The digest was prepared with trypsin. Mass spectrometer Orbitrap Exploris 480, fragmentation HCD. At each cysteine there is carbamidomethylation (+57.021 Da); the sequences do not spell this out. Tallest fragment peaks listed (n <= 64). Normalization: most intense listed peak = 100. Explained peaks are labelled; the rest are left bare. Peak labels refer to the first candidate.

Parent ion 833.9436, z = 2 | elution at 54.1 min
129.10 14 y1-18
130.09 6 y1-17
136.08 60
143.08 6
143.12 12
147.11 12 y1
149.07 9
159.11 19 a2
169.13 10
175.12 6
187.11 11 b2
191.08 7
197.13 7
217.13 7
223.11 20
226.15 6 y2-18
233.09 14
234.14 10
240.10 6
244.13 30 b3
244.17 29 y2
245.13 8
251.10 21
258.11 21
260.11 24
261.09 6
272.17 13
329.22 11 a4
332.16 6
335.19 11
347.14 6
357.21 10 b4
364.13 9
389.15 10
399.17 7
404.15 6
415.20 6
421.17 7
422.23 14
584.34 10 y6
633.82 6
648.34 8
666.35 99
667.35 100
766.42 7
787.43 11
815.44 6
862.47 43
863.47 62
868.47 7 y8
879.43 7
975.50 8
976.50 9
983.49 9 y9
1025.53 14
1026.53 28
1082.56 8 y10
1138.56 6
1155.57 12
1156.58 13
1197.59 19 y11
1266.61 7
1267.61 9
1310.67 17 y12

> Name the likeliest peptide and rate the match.
SVGIIDVDFHGPSVPK (0.99)

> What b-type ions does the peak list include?
b2, b3 and b4.

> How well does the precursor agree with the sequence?
The error is 0.0 ppm relative to the theoretical m/z of 833.9436.

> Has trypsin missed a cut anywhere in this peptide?
No, none.

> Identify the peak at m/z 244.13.
For m/z 244.13, the assignment is b3: the first 3 residues (SVG), charge 1+.